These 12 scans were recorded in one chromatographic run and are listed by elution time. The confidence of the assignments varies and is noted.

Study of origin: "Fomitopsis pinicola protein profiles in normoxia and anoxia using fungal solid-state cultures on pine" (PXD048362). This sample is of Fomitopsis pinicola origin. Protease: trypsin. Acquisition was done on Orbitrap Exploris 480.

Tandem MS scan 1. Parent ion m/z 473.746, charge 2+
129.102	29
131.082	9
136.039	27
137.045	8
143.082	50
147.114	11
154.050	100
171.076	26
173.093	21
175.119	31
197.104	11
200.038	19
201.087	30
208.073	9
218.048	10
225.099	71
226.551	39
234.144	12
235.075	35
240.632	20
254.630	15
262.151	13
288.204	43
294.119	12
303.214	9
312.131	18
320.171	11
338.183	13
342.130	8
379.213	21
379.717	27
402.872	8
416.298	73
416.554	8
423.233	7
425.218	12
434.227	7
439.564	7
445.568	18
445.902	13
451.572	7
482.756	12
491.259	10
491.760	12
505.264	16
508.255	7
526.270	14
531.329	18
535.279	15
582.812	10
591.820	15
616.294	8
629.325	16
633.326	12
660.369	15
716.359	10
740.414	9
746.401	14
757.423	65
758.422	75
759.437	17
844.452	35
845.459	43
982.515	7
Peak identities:
129.10  y1-H2O
147.11  y1
173.09  a2
201.09  b2
234.14  y2
434.23  y4
505.26  y5
616.29  y6-NH3
633.33  y6
746.40  y7
Assignment: AELQAAESK
Probability correct: 0.90
Other possibilities: -
Chemical formula: C39H67N11O16 | Backbone bonds with an ion: 6 of 8
Probable co-eluting peptide: SM[Oxidation]ISHSPEDLRK [z=3] - b2 235.08, y2 303.21, y3 416.30, y4 531.33, y5 660.37, y6 757.42, y7 844.45

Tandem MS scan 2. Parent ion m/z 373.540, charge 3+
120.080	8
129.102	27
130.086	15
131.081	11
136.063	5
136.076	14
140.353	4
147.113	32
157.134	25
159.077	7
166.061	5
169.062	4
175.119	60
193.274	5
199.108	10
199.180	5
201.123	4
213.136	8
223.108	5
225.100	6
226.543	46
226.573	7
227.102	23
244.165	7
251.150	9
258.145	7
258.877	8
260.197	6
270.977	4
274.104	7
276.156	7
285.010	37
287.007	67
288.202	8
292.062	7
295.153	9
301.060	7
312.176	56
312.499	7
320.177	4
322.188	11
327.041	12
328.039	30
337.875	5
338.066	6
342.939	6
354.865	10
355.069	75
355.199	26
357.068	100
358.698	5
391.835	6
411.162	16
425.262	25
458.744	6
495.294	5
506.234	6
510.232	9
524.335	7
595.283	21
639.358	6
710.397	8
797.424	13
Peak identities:
157.13  a2
175.12  y1
213.14  y3²⁺
274.10  SAD internal
295.15  y2-NH3
312.18  y2
320.18  y5²⁺
322.19  b3
411.16  HSAD internal
425.26  y3
458.74  y8-H2O²⁺
524.34  y4
595.28  b6
639.36  y5
710.40  y6
797.42  y7
Assignment: ALHSADVIHR
Probability correct: 0.85
Other possibilities: ALHSADVLHR, probability 0.15
Mass alone cannot separate the I and L versions.
Chemical formula: C48H79N17O14 | Backbone bonds with an ion: 7 of 9

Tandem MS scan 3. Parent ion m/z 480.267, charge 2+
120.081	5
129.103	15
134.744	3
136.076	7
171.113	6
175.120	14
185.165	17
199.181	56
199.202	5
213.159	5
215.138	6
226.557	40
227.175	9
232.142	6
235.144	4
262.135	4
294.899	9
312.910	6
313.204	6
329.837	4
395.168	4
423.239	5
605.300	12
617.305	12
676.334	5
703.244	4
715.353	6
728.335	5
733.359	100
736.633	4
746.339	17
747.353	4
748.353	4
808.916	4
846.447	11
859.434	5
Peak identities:
171.11  IG internal
175.12  y1
199.18  a2
227.18  b2
232.14  y2
605.30  y6
676.33  y7
715.35  y8-H2O
733.36  y8
846.45  y9
Assignment: IIGASSQAGR
Probability correct: 0.99
Other possibilities: -
Chemical formula: C39H70N14O14 | Backbone bonds with an ion: 6 of 9

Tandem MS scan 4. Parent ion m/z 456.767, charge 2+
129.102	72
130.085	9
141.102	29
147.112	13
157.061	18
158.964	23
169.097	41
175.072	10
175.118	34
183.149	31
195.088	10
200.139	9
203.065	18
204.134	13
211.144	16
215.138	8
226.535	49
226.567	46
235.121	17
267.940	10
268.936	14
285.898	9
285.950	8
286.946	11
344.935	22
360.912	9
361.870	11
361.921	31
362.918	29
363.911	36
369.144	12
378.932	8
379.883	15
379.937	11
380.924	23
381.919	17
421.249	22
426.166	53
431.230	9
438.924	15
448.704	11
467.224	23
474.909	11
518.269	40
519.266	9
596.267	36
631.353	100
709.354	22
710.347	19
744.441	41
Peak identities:
141.10  a2
169.10  b2
175.12  y1
421.25  y7²⁺
431.23  y3
518.27  y4
631.35  y5
744.44  y6
Assignment: APILSQQR
Probability correct: 0.99
Other possibilities: -
Chemical formula: C39H69N13O12 | Backbone bonds with an ion: 6 of 7

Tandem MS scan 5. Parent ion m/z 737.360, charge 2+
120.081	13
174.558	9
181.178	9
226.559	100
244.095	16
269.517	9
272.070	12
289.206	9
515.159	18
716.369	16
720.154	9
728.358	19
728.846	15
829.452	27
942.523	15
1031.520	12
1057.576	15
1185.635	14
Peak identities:
244.10  QD internal
272.07  b2-NH3
515.16  b4-NH3
716.37  y6
728.36  prec-H2O²⁺
728.85  prec-NH3²⁺
829.45  y7
942.52  y8
1057.58  y9
1185.64  y10
Assignment: QC[Carbamidomethyl]QDLLENNLAR
Probability correct: 0.90
Other possibilities: -
Chemical formula: C59H100N20O22S | Backbone bonds with an ion: 5 of 11

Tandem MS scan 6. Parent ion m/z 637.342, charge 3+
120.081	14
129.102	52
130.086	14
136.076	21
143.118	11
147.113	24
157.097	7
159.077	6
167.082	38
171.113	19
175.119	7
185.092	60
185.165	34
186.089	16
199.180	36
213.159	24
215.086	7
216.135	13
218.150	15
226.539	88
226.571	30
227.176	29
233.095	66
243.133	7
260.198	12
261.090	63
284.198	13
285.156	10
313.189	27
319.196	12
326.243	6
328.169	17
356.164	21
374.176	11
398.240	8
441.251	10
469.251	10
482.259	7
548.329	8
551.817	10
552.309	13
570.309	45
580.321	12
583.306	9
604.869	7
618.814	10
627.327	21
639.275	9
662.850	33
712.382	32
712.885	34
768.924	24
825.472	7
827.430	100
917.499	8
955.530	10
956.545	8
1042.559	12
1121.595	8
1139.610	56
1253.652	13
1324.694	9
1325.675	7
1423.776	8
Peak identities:
120.08  F immonium
129.10  y1-H2O
130.09  y1-NH3
136.08  Y immonium
143.12  VA-CO internal
147.11  y1
157.10  PS-CO internal
167.08  PS-H2O internal
171.11  VA internal
185.09  PS internal
185.17  IV-CO internal
186.09  AN internal
199.18  II-CO internal
213.16  IV internal
216.14  SK internal
218.15  y2
227.18  II internal
233.10  a2
261.09  b2
284.20  IVA internal
285.16  VAN internal
313.19  PSK internal
319.20  y3
326.24  IIV internal
356.16  b3-H2O
374.18  b3
398.24  IVAN internal
469.25  b4-H2O
482.26  y4
570.31  y10²⁺
583.31  y5
618.81  y11-NH3²⁺
627.33  y11²⁺
662.85  y12²⁺
712.38  y13²⁺
712.89  y13²⁺ iso1
768.92  y14²⁺
825.47  y15²⁺
827.43  y7
955.53  y8
1042.56  y9
1121.60  y10-H2O
1139.61  y10
1253.65  y11
1324.69  y12
1423.78  y13
Assignment: EMIIVANPSKPFTYTAK
Probability correct: 0.99
Other possibilities: -
Chemical formula: C88H140N20O25S | Backbone bonds with an ion: 14 of 16

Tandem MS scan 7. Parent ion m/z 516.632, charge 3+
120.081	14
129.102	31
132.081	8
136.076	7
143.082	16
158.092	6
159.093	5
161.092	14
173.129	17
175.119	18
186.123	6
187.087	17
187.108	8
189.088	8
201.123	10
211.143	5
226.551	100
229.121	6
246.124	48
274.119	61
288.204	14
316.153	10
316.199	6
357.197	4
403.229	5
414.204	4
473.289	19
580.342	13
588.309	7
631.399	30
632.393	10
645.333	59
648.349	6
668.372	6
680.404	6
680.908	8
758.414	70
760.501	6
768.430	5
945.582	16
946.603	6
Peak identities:
120.08  F immonium
158.09  y1-NH3
161.09  a2
175.12  y1
189.09  b2
316.15  SLD internal
316.20  y5²⁺
473.29  y8²⁺
580.34  y10²⁺
631.40  y5
680.40  y12²⁺
680.91  y12²⁺ iso1
945.58  y8
Assignment: STSLDVSVKPIVFR
Probability correct: 0.90
Other possibilities: -
Chemical formula: C70H118N18O21 | Backbone bonds with an ion: 5 of 13

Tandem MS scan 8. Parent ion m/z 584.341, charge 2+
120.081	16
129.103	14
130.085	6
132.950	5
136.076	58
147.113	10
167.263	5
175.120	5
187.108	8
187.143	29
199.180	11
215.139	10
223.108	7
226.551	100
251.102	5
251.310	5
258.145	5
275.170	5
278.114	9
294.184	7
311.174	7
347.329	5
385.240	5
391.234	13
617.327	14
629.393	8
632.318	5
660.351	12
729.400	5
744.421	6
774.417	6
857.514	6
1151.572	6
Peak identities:
129.10  y1-H2O
130.09  y1-NH3
147.11  y1
258.15  y2-NH3
275.17  y2
311.17  b3
629.39  y6
744.42  y7
857.51  y8
Assignment: NPVIDIGALQK
Probability correct: 0.90
Other possibilities: -
Chemical formula: C52H90N14O16 | Backbone bonds with an ion: 5 of 10

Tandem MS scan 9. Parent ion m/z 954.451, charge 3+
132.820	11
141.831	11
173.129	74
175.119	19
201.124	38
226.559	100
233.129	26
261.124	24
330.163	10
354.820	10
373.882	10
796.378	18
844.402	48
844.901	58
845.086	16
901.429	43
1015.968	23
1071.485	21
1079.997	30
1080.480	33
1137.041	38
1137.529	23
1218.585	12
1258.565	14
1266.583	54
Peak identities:
173.13  a2
175.12  y1
201.12  b2
233.13  PY-CO internal
261.12  PY internal
330.16  b3
844.40  y14²⁺
844.90  y14²⁺ iso1
901.43  y15²⁺
1015.97  y17²⁺
1071.49  y18-NH3²⁺
1080.00  y18²⁺
1266.58  y21²⁺
Assignment: SIEPYLQNDNPPADREFLQSQEDR
Probability correct: 0.90
Other possibilities: -
Chemical formula: C122H185N35O45 | Backbone bonds with an ion: 7 of 23

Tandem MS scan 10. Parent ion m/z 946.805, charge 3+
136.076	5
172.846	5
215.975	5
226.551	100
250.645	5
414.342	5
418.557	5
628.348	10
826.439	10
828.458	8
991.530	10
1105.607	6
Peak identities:
136.08  Y immonium
628.35  y5
826.44  b8
828.46  y7
991.53  y8
Assignment: KELGQAAQPDVAYDTM[Oxidation]IYSIPEVQR
Probability correct: 0.60
Other possibilities: -

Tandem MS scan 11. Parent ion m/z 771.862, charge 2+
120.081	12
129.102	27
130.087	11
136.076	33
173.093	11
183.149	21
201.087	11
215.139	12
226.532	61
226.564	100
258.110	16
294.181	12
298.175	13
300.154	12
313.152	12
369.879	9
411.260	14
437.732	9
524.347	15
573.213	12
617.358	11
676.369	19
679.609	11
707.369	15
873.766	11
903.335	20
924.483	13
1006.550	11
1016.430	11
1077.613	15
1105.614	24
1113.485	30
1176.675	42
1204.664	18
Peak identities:
120.08  F immonium
129.10  y1-H2O
130.09  y1-NH3
173.09  a2
201.09  b2
258.11  b3
294.18  y2
676.37  y6
924.48  y8
Assignment: AEGMTEFTPIGDFK
Probability correct: 0.90
Other possibilities: -
Chemical formula: C69H103N15O23S | Backbone bonds with an ion: 5 of 13

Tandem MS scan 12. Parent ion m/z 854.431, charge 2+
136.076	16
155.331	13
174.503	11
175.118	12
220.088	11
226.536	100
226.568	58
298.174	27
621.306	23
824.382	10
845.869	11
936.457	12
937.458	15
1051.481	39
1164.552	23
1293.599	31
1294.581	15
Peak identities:
175.12  y1
298.17  b3-H2O
621.31  y6
936.46  y9
1051.48  y10
1164.55  y11
1293.60  y12
Assignment: TTLVEIDLSDNAFGGR
Probability correct: 0.90
Other possibilities: -
Chemical formula: C73H118N20O27 | Backbone bonds with an ion: 6 of 15